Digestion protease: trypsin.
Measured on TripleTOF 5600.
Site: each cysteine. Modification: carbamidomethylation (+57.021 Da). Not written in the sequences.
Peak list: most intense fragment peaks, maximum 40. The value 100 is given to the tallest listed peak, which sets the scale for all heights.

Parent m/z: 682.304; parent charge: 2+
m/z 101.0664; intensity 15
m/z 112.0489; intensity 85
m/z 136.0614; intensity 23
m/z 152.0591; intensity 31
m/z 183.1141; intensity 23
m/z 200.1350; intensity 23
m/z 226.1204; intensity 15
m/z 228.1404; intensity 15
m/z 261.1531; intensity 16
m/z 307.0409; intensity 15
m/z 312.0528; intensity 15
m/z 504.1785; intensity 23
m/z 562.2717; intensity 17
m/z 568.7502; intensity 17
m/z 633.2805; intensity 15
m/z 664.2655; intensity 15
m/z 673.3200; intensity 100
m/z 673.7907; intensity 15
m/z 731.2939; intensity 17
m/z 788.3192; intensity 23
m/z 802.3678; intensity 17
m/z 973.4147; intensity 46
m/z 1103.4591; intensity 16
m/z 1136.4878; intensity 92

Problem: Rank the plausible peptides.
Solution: QVYGNANLY[Phospho]NK 0.99

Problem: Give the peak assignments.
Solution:
1136.4878 y_9
973.4147 y_8
504.1785 y_3
562.2717 b_5
568.7502 y_9^2
261.1531 y_2
1103.4591 b_9
673.7907 precursor-NH3^2

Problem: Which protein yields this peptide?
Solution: Potassium binding protein Kbp (kbp, P0ADE6), residues 113 to 123.